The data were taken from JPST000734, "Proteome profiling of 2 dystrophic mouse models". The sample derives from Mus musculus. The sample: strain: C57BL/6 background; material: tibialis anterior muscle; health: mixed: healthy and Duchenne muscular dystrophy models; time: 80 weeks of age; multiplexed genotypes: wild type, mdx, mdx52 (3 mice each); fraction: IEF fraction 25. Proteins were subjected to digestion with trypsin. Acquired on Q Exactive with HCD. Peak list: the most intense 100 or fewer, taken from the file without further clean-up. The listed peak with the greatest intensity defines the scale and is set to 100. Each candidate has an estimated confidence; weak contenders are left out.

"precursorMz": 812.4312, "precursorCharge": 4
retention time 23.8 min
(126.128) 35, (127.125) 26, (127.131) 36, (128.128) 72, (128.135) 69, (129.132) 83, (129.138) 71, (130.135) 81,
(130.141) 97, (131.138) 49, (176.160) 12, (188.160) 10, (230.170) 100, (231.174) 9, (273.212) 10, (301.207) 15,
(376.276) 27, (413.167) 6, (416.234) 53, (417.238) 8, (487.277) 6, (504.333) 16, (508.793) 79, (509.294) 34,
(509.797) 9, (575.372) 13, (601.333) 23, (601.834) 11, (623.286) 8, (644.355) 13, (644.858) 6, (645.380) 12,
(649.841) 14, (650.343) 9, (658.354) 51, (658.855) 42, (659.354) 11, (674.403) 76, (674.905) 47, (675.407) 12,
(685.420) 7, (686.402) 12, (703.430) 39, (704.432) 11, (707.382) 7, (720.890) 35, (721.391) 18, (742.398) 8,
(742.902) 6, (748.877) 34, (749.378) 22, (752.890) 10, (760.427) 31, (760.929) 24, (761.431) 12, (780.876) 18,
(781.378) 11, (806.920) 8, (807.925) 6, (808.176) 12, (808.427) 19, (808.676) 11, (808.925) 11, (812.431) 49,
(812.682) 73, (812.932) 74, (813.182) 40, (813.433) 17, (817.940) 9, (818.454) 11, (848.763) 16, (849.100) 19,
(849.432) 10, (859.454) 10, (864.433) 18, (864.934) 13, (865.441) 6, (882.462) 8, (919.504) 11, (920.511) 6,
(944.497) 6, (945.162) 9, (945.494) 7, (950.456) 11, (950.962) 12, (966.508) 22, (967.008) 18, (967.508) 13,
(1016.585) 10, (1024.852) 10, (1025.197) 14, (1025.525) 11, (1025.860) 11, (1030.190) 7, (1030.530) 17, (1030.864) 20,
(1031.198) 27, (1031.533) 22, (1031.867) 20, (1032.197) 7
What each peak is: 126.128 is reporter ion, 127.125 is reporter ion, 127.131 is reporter ion, 128.128 is reporter ion, 128.135 is reporter ion, 129.132 is reporter ion, 129.138 is reporter ion, 130.135 is reporter ion, 130.141 is reporter ion, 131.138 is reporter ion, 230.170 is whole tag, 231.174 is whole tag iso1, 273.212 is a1, 301.207 is b1, 376.276 is y1, 413.167 is PAEN(+0.98) internal, 416.234 is b2, 417.238 is b2 iso1, 487.277 is b3, 504.333 is y2, 508.793 is b6^2, 509.294 is b6^2 iso1, 509.797 is b6^2 iso2, 575.372 is y3, 601.333 is b8^2, 601.834 is b8^2 iso1, 645.380 is DAK(+229.16)T internal, 649.841 is b9-17^2, 650.343 is b9-17^2 iso1, 658.354 is b9^2, 658.855 is b9^2 iso1, 659.354 is b9^2 iso2, 674.403 is y8^2, 674.905 is y8^2 iso1, 675.407 is y8^2 iso2, 685.420 is y4-18, 686.402 is y4-17, 703.430 is y4, 704.432 is y4 iso1, 742.398 is b11^2, 742.902 is b11^2 iso1, 760.427 is y10^2, 760.929 is y10^2 iso1, 761.431 is y10^2 iso2, 806.920 is b12^2, 808.176 is prec-17^4, 808.427 is prec-17^4 iso1, 808.676 is prec-17^4 iso2, 808.925 is prec-17^4 iso3, 812.431 is prec^4, 812.682 is prec^4 iso1, 812.932 is prec^4 iso2, 813.182 is prec^4 iso3, 817.940 is y11^2, 818.454 is y5, 848.763 is b19^3, 849.100 is b19^3 iso1, 849.432 is b19^3 iso2, 864.433 is b13^2, 864.934 is b13^2 iso1, 865.441 is b13^2 iso2, 882.462 is y12^2, 919.504 is y6, 920.511 is y6 iso1, 944.497 is y21^3, 950.456 is b15^2, 950.962 is b15^2 iso1, 966.508 is y14^2, 967.008 is y14^2 iso1, 967.508 is y14^2 iso2, 1016.585 is b6
Call: (+229.16)-ADAGK(+229.16)DANNPAEN(+0.98)GDAK(+229.16)TDQAQK(+229.16) - 99%
Molecular formula: C124[13C]16H228N34[15N]4O49
Matched intensity: 82%
Bond coverage: 16 of 22
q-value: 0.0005
Residues the ladder does not order: G4-D6, A7-N8, P10-A11, G14-D15, A16-K17